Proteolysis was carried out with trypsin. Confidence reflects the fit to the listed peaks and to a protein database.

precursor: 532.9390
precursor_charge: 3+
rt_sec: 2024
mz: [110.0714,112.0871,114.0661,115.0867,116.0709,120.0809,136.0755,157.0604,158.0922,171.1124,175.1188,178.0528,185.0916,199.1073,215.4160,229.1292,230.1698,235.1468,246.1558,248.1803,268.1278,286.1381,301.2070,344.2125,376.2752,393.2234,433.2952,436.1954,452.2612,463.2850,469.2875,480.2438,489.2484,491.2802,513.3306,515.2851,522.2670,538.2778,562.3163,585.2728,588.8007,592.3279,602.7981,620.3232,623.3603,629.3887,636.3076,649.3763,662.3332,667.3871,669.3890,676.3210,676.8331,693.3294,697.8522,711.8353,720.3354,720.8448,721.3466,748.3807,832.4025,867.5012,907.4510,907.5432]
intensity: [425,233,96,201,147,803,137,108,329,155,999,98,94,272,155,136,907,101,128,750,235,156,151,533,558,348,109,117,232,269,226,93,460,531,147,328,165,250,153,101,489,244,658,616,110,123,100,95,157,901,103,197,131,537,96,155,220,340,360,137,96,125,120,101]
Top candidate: [TMT6plex]-NFEQRGNEFAR, probability 0.99
Mods: a TMT 6/10/11-plex tag on the N-terminus
Precursor error: -3.5 ppm
Intensity explained: 49%
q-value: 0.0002
Neutral mass: 1595.795 Da
Matched peaks: 112.09 is imm(R-NH3), 120.08 is imm(F), 158.09 is y(1)-NH3, 175.12 is y(1), 229.13 is y(2)-NH3, 230.17 is whole tag, 246.16 is y(2), 344.21 is b(1), 393.22 is y(3), 463.29 is a(2), 480.24 is y(8)-H2O 2+, 489.25 is y(8) 2+, 491.28 is b(2), 522.27 is y(4), 538.28 is b(7) 2+, 592.33 is a(3), 602.80 is b(8) 2+, 620.32 is b(3), 636.31 is y(5), 693.33 is y(6), 748.38 is b(4), 832.40 is y(7)-NH3